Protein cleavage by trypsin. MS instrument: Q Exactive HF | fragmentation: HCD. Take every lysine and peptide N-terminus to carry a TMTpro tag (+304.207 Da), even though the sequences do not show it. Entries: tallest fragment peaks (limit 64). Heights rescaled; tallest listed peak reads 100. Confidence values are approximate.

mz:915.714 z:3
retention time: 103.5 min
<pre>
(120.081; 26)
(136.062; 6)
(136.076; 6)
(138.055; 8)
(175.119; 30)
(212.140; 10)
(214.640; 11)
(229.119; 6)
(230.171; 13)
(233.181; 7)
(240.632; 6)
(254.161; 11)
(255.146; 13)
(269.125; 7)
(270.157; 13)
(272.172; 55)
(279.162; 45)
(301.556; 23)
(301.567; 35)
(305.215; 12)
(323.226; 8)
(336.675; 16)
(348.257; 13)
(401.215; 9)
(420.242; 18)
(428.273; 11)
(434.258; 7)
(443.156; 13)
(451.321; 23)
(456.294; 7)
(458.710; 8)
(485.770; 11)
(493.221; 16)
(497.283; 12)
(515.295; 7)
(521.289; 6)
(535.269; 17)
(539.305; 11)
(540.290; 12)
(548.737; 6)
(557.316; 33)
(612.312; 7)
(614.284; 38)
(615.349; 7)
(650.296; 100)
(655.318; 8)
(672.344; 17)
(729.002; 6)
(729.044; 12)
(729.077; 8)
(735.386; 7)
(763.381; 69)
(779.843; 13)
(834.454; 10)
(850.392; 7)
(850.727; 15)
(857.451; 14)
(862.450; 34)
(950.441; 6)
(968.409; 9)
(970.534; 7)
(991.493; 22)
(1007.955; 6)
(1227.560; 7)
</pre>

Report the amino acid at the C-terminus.
Arginine, i.e. R.

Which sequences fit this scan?
DDDLVEFS(+79.97)DLES(+79.97)EDDERPR (0.99)

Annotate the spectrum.
b3 (650.30); b4 (763.38); y2 (272.17); y4^2 (279.16); y10-H3PO4^2 (614.28); b5 (862.45); y4 (557.32); y1 (175.12); immonium F (120.08); b6 (991.49); b1 (420.24); y5 (672.34); b2 (535.27); y8-H3PO4^2 (493.22); y5^2 (336.68); y2-NH3 (255.15); y4-H2O^2 (270.16); y4-NH3 (540.29); intact tag (305.22); y3 (428.27); y4-H2O (539.31); y3^2 (214.64); y2-H2O (254.16); a5 (834.45); y5-NH3 (655.32); y7^2 (458.71); y10-H3PO4 (1227.56); a4 (735.39); internal-DL (229.12)

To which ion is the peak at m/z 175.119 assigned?
m/z 175.119 represents y1, namely the last residue (R), charge 1+.

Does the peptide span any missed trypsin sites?
No, none.

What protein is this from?
Chromodomain-helicase-DNA-binding protein 8 (Chd8, Q09XV5), residues 1415 to 1433.

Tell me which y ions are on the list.
y1, y2, y3, y4, y5 and y7.